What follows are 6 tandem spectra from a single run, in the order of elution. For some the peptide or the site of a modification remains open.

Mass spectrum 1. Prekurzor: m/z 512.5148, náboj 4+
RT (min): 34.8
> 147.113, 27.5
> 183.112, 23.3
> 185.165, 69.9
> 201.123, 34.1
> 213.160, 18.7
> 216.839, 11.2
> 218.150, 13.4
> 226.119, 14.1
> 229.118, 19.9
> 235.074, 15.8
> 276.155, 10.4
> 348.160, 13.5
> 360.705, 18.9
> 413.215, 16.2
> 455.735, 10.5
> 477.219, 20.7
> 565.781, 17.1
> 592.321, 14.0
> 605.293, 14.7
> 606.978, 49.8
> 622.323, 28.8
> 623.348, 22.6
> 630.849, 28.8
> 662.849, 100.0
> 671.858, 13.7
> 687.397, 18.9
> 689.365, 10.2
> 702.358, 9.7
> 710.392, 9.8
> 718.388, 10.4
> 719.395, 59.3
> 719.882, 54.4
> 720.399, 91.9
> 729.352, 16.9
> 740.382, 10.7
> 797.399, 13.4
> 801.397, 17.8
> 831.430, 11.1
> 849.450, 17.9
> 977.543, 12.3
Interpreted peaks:
| m/z | ion |
|---|---|
| 662.85 | y12-H2O++ |
| 606.98 | y16+++ |
| 201.12 | a2 |
| 622.32 | y11++ |
| 147.11 | y1 |
| 477.22 | int(PQNH) |
| 229.12 | b2 |
| 565.78 | y10++ |
| 671.86 | y12++ |
| 218.15 | y2 |
| 740.38 | y13++ |
What it could be:
* LDPQNHVLYSNRSAAYAK | 90%
Matched intensity: 34% | Taxon: Mus musculus
Probably mixed in: VLSM[+15.9949]LKEPPLHEK, 3+, precursor 512.95. Ions: b2 213.16, y2 276.16, y3 413.22, y5 623.35, y6 720.40, y7 849.45, y8 977.54

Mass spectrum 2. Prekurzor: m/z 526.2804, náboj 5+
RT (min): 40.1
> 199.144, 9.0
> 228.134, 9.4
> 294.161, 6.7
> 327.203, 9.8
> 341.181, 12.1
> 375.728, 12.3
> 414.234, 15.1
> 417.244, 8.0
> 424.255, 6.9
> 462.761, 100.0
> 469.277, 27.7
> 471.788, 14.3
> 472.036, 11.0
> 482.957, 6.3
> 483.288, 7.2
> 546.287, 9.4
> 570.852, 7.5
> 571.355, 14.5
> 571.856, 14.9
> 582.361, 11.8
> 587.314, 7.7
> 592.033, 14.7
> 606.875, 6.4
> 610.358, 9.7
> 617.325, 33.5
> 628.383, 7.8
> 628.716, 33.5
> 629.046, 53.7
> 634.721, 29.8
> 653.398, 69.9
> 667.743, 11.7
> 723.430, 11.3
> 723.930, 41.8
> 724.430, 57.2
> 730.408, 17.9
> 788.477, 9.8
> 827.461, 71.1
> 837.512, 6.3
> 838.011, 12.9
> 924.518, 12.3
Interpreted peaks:
| m/z | ion |
|---|---|
| 587.31 | b5 |
| 294.16 | b5++ |
What it could be:
* TTIDRAKPVWYAGRDPAAAPATGNK | 60%
* something unlisted | 40%

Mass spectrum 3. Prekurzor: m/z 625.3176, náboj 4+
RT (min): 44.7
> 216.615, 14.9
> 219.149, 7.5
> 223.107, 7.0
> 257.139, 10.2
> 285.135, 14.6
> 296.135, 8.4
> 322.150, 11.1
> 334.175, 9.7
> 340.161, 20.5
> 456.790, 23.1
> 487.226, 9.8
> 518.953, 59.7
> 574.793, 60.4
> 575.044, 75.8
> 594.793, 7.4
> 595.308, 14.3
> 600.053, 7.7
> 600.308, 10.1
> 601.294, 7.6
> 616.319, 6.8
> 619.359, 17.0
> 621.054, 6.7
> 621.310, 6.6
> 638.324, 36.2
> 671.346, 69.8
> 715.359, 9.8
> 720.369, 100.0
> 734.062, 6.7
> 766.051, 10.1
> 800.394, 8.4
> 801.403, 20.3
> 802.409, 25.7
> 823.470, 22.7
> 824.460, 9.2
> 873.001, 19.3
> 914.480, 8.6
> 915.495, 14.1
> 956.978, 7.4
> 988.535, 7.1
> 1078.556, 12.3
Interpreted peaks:
| m/z | ion |
|---|---|
| 720.37 | y19+++ |
| 575.04 | y20++++ isotope |
| 671.35 | y18+++ |
| 574.79 | y20++++ |
| 518.95 | y13+++ |
| 638.32 | y17+++ |
| 456.79 | y7++ |
| 340.16 | b3 |
| 285.14 | int(HF) |
| 595.31 | y16+++ |
| 322.15 | b3-H2O |
| 257.14 | int(HF-CO) |
| 600.31 | y21++++ isotope |
| 766.05 | y20+++ |
| 487.23 | b4 |
| 600.05 | y21++++ |
| 956.98 | y17++ |
| 621.05 | precursor-NH3++++ |
| 621.31 | precursor-NH3++++ isotope |
What it could be:
* TTHFVEGGDAGNREDQINRLIR | 90%
Matched intensity: 69% | Taxon: Mus musculus

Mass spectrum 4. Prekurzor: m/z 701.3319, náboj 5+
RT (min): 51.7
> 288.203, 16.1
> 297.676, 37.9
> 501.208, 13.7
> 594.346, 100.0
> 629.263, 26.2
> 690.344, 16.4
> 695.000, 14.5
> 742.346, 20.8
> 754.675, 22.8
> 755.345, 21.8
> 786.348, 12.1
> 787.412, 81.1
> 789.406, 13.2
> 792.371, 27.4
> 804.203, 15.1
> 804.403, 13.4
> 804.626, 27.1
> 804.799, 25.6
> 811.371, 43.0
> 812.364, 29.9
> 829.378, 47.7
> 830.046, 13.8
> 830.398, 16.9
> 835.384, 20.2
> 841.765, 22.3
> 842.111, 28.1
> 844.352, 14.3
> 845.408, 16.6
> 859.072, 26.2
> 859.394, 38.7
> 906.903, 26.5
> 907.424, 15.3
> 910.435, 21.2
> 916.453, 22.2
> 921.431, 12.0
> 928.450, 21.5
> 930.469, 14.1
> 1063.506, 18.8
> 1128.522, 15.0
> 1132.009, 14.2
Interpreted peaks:
| m/z | ion |
|---|---|
| 594.35 | y5 |
| 829.38 | b7 |
| 811.37 | b7-H2O |
| 297.68 | y5++ |
| 812.36 | b7-NH3 |
| 792.37 | y21+++ |
| 629.26 | b5 |
| 859.07 | y23+++ |
| 754.68 | y20+++ |
| 928.45 | b8 |
| 910.44 | b8-H2O |
| 742.35 | b6 |
| 835.38 | y22+++ |
| 1128.52 | b10 |
| 501.21 | b4 |
What it could be:
* AYHEQLSVAEITNACFEPANQM[+15.9949]VKCDPRHGK | 90%
Matched intensity: 47%

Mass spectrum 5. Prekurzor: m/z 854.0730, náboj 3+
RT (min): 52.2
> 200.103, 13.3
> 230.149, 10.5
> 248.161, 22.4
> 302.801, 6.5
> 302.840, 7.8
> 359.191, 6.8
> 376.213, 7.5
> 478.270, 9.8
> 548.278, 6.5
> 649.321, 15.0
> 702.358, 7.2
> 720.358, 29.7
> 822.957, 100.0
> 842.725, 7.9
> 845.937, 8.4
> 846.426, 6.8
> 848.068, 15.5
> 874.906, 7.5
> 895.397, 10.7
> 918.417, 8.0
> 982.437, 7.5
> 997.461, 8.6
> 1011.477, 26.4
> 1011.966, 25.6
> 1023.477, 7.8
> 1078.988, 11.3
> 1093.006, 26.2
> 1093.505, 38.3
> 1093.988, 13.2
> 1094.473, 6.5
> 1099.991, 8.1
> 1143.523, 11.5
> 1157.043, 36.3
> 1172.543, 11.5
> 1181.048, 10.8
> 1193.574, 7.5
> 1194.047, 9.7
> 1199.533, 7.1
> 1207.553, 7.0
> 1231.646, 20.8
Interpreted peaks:
| m/z | ion |
|---|---|
| 1093.51 | b18++ isotope |
| 1157.04 | b19++ |
| 1011.48 | b17++ |
| 1093.01 | b18++ |
| 248.16 | y2 |
| 848.07 | precursor-H2O+++ |
| 200.10 | b2 |
| 1172.54 | y19-NH3++ |
| 1181.05 | y19++ |
| 230.15 | y2-H2O |
| 918.42 | b16++ |
| 376.21 | y3 |
| 874.91 | b15++ |
| 1207.55 | b20++ |
| 359.19 | y3-NH3 |
What it could be:
* AQYEEIANRSRTEAESWYQTK | 90%
Matched intensity: 41% | Taxon: Homo sapiens

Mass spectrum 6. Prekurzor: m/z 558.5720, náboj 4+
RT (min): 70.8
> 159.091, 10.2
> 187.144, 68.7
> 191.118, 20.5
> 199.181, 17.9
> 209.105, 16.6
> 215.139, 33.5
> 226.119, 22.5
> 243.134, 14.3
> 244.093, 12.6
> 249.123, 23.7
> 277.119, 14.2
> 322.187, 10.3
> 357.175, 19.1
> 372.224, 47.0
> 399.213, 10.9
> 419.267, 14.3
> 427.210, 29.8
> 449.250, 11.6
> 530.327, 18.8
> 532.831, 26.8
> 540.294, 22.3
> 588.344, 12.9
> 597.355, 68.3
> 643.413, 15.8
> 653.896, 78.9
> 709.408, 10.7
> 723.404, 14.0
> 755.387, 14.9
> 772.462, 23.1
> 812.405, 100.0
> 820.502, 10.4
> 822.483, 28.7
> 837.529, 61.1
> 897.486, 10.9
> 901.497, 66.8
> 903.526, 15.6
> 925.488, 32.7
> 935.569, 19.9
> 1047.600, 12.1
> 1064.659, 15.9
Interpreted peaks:
| m/z | ion |
|---|---|
| 812.41 | b9 |
| 653.90 | y11++ |
| 187.14 | int(IT-CO) |
| 597.36 | y10++ |
| 837.53 | y7 |
| 372.22 | y3 |
| 215.14 | int(IT) |
| 925.49 | b10 |
| 427.21 | b4 |
| 532.83 | y9++ |
| 226.12 | int(PQ) |
| 540.29 | b5 |
| 191.12 | a2 |
| 357.18 | int(LEN) |
| 209.11 | int(AH) |
| 1064.66 | y9 |
| 755.39 | b8 |
| 243.13 | int(LE) |
| 419.27 | y7++ |
| 588.34 | y10-H2O++ |
| 244.09 | int(EN) |
| 399.21 | a4 |
| 820.50 | y7-NH3 |
| 322.19 | int(AHI) |
What it could be:
* AFAHITGGGLLENIPRVLPQK | 90%
Matched intensity: 71% | Taxon: Mus musculus

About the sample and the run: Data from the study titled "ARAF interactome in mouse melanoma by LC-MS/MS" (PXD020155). The sample analysed here came from Mus musculus. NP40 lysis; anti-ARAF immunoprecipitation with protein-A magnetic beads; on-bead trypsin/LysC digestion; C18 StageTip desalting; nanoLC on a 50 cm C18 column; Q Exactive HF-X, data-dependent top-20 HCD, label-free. The sample: strain: NRAS-mutated mouse melanoma cells; material: cultured melanoma cells; medium: HAM F-12 with 10% fetal bovine serum; extract: anti-ARAF immunoprecipitation, on-bead tryptic digest. Digestion: trypsin. The fragmentation method was HCD, and the measurements were made on Q Exactive HF-X.